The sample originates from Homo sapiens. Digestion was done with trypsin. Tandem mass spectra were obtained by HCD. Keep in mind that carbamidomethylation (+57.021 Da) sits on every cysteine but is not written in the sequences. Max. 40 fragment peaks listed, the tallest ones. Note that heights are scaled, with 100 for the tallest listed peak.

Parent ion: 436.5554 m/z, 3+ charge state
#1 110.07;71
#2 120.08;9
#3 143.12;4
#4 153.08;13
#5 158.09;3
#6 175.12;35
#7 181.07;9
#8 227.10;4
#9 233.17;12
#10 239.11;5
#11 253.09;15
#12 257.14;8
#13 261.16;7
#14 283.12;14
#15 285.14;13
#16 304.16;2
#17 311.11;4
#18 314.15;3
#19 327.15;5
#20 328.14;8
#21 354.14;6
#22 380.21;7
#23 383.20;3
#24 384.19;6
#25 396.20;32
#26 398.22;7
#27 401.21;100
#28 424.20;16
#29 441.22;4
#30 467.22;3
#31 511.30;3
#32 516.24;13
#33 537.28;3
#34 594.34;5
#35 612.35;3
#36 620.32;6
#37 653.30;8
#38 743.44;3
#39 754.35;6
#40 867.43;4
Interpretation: (+43.01)-HFILTHDPER, very high
Chemical formula: C58H86N18O17; Cleavages seen: 9 of 9; Protein: D-amino-acid oxidase (DAO, P14920); Residues: 212-221; Organism: Homo sapiens; Measured neutral mass: 1306.644 Da
Peak labels: Imm-H = 110.07, Imm-F = 120.08, a1 = 153.08, y1-NH3 = 158.09, y1 = 175.12, b1 = 181.07, PE internal = 227.10, FI-CO internal = 233.17, TH internal = 239.11, HD internal = 253.09, FI internal = 261.16, y2 = 304.16, y5^2 = 327.15, b2 = 328.14, THD internal = 354.14, y3-H2O = 383.20, y3-NH3 = 384.19, y3 = 401.21, b3 = 441.22, LTHD internal = 467.22, y4 = 516.24, y5 = 653.30, y6 = 754.35, y7 = 867.43